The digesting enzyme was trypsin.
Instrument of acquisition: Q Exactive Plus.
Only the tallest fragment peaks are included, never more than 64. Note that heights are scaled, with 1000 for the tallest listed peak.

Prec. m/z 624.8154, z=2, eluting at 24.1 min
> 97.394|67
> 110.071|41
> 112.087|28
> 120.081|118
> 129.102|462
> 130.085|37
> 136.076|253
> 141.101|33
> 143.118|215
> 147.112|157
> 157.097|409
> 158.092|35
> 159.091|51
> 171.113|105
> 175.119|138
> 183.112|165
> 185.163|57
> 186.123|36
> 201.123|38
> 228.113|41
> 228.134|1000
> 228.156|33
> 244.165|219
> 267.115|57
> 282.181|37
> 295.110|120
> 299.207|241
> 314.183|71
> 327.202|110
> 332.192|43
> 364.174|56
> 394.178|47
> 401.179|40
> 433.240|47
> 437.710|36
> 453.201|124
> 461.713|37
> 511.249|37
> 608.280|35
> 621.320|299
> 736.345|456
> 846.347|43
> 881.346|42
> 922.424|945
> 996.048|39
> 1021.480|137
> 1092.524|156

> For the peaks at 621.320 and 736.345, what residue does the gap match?
Gap of 115.025 observed, consistent with residue mass 115.027 for aspartate (D).

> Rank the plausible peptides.
GVAVWDSTTGQK
ID confidence: 0.99

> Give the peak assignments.
a2 129.10, y1-17 130.09, int. VA-28 143.12, y1 147.11, b2 157.10, immonium W 159.09, int. VA 171.11, b3 228.13, a4 299.21, y3-18 314.18, b4 327.20, y3 332.19, int. VWD 401.18, y4 433.24, y8-17(2+) 453.20, y8(2+) 461.71, y9(2+) 511.25, y6 621.32, y7 736.35, y8 922.42, y10 1092.52